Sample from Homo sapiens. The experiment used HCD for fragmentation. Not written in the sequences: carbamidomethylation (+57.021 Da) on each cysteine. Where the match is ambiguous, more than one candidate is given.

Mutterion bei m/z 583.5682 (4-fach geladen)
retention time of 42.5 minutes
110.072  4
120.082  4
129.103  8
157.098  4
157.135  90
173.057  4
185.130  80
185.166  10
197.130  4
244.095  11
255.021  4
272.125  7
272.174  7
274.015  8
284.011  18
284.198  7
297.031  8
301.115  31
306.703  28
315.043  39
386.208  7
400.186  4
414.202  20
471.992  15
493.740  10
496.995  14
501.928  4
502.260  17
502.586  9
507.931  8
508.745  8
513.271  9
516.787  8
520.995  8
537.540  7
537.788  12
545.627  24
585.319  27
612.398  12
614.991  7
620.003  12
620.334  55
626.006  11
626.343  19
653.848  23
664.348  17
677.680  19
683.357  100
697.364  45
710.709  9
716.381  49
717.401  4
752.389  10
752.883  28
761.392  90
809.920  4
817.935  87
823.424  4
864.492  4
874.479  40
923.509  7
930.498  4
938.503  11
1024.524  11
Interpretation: ALVGDQLIQSHHYAADAIRPR
Estimated confidence: firm
PTMs: none | Theoretical neutral mass: 2330.2244 Da | Mass error: +8.3 ppm | Intensity explained: 74% | Bond coverage: 13 of 20 | From protein: Probable guanine nucleotide exchange factor MCF2L2 (MCF2L2, Q86YR7) | Location: 381-401 | Organism: Homo sapiens
Fragment ions: [(110.072, "immonium H"), (129.103, "VG-CO internal"), (157.098, "VG internal"), (157.135, "a2"), (173.057, "GD internal"), (185.130, "b2"), (244.095, "DQ internal"), (272.125, "VGD internal"), (272.174, "y2"), (284.198, "b3"), (301.115, "GDQ internal"), (306.703, "y5²⁺"), (400.186, "VGDQ internal"), (414.202, "GDQL internal"), (507.931, "y13³⁺"), (516.787, "y9²⁺"), (537.540, "y19⁴⁺"), (537.788, "y19⁴⁺+i"), (545.627, "y14³⁺"), (585.319, "y10²⁺"), (612.398, "y5"), (626.006, "y16³⁺"), (626.343, "y16³⁺+i"), (653.848, "y11²⁺"), (664.348, "y17³⁺"), (683.357, "y18³⁺"), (697.364, "y12²⁺"), (716.381, "y19³⁺"), (752.389, "y13-H2O²⁺"), (752.883, "y13-NH3²⁺"), (761.392, "y13²⁺"), (817.935, "y14²⁺"), (874.479, "y15²⁺"), (938.503, "y16²⁺"), (1024.524, "y18²⁺")]